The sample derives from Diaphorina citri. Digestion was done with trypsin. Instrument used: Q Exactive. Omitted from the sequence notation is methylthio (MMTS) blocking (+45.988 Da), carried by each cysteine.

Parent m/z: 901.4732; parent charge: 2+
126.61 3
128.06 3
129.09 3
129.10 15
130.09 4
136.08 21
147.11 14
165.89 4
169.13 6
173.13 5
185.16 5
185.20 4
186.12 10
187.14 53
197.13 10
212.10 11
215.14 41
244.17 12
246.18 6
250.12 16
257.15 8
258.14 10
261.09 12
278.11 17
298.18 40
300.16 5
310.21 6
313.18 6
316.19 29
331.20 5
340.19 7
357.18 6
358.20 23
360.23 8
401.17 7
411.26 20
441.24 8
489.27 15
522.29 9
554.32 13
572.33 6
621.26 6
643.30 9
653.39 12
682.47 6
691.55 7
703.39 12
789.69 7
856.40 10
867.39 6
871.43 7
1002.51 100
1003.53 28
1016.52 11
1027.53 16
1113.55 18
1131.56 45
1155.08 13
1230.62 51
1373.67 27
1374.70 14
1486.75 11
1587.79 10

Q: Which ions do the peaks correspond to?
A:
1002.51 y9
187.14 a2
1230.62 y11
1131.56 y10
215.14 b2
298.18 b3-18
316.19 b3
1373.67 y12
358.20 TLE[Methyl] internal
411.26 b4-18
1113.55 y10-18
129.10 y1-18
489.27 y4
147.11 y1
554.32 b5-18
653.39 b6-18
703.39 y6
1486.75 y13
197.13 b2-18
257.15 LE[Methyl] internal
360.23 y3
340.19 TLE[Methyl]-18 internal
401.17 PSDT internal
572.33 b5
357.18 IEN internal
246.18 y2
130.09 y1-17

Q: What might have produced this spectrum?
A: TITLE[Methyl]VEPSDTIENVK
Conf.: 90%

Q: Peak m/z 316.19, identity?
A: The signal at m/z 316.19 is annotated b3: the first 3 residues (TIT), charge 1+.